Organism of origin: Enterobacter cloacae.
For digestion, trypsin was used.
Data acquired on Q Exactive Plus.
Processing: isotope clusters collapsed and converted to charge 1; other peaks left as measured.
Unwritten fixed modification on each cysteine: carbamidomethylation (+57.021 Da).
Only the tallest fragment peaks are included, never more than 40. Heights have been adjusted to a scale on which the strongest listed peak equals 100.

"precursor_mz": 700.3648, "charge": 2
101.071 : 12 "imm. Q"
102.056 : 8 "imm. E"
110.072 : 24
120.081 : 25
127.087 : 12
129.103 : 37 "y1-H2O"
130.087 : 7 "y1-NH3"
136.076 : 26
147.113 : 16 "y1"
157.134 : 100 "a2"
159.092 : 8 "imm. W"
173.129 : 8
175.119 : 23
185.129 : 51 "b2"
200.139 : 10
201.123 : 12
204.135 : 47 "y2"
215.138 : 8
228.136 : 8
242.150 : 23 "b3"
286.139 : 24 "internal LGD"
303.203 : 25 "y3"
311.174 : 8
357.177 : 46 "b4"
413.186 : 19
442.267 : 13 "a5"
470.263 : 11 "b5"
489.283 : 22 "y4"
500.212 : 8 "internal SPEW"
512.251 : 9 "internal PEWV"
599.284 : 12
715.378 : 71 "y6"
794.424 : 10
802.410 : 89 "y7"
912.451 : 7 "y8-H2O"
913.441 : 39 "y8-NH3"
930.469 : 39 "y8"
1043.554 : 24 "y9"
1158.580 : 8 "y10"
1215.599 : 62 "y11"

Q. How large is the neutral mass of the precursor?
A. Computed: 1398.715 Da. Method: (m/z − 1.00728) × 2.

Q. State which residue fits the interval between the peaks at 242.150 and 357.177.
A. The two peaks differ by 115.027; this matches aspartate (D), residue mass 115.027.

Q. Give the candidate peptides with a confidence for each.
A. ALGDLQSPEWVGK
Reliability: very high, 99%

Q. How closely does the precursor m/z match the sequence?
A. By calculation the m/z is 700.3644, which means an error of +0.5 ppm.

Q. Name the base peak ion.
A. The ion a2 gives the peak at m/z 157.134; it corresponds to the first 2 residues (AL), charge 1+, minus CO.

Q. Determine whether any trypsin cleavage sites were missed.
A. Missed cleavages: none.

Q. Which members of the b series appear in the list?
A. b2, b3, b4 and b5.